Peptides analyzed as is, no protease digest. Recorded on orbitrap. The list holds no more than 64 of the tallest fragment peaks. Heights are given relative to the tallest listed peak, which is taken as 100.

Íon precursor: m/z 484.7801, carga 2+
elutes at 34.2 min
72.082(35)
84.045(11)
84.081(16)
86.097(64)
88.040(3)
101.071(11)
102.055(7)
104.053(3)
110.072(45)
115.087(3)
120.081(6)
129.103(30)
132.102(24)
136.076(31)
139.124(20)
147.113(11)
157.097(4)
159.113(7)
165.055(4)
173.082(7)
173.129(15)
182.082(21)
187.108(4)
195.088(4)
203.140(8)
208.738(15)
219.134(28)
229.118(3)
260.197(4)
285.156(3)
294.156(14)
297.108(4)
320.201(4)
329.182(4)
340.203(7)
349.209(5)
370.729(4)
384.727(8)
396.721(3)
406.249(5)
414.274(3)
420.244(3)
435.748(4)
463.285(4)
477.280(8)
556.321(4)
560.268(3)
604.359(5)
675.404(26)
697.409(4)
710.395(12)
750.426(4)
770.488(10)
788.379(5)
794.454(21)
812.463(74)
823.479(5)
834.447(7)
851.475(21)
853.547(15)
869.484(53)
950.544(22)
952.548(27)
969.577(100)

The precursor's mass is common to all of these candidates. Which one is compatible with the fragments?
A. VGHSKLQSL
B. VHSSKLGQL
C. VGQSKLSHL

A. The counts of b and y ions that match are 8 for A, 2 for B and 5 for C.

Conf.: probable, 95%
Fragment matches: V immonium (72.082), Q-NH3 immonium (84.045), K-NH3 immonium (84.081), L/I immonium (86.097), Q immonium (101.071), H immonium (110.072), a2 (129.103), y1 (132.102), b2 (157.097), int. GH (195.088), y2 (219.134), b3 (294.156), y3-H2O (329.182), b6-H2O (604.359), y6 (675.404), b7 (750.426), y7-H2O (794.454), y7 (812.463), y8-H2O (851.475), y8 (869.484)